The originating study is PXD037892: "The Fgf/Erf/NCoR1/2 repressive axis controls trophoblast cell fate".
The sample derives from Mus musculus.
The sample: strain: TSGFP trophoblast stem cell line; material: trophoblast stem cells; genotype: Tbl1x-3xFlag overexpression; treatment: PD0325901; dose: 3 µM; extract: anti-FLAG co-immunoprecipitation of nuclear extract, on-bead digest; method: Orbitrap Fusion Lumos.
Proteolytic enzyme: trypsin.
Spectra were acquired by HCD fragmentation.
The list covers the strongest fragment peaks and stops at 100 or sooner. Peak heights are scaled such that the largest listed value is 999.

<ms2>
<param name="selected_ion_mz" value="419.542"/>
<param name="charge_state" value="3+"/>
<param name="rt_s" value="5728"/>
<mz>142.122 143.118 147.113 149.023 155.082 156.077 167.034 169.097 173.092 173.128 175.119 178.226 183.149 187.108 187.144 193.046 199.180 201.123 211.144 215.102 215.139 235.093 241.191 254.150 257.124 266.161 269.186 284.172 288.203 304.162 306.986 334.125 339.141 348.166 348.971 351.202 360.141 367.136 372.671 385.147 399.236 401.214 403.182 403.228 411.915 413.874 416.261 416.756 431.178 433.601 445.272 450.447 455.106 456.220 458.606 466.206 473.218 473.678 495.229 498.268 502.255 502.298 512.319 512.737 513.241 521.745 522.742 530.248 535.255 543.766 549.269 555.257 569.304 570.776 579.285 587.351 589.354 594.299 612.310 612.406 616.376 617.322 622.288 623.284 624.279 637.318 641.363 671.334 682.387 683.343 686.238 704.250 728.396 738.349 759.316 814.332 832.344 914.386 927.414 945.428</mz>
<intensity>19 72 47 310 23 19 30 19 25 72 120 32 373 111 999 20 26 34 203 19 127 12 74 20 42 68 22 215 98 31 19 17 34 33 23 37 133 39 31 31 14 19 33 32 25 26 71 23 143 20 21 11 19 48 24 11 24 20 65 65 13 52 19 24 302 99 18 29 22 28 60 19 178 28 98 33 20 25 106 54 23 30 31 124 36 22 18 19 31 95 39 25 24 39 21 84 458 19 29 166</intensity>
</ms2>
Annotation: 187.144 = a2+ | 832.344 = y8+ | 183.149 = int. LP-CO | 513.241 = y5+ | 284.172 = y2+ | 211.144 = int. LP | 945.428 = y9+ | 431.178 = int. PLC(+45.99)A | 360.141 = int. PLC(+45.99) | 215.139 = b2+ | 612.310 = y6+ | 521.745 = y10++ | 683.343 = y7+ | 814.332 = y8-H2O+ | 266.161 = y2-H2O+ | 495.229 = y5-H2O+ | 456.220 = y4+ | 147.113 = y1+ | 257.124 = y5++ | 367.136 = int. GGDH | 348.166 = y10+++ | 927.414 = y9-H2O+ | 530.248 = int. PLC(+45.99)AV | 594.299 = y6-H2O+ | 473.218 = y9++ | 512.737 = y10-H2O++ | 334.125 = int. LC(+45.99)A
Potential peptides: {"TLPLC(+45.99)AVGGDHK": "99%"}
Modifications: methylthio (MMTS) blocking on C5
Formula: C53H89N15O16S2
Matched intensity: 57%
Backbone bonds with an ion: 9 of 11
From protein: Nucleoporin Nup37 (Nup37, Q9CWU9)
Precursor neutral mass: 1255.604 Da
Residues whose order the peaks leave open: T1-L2, G9-D10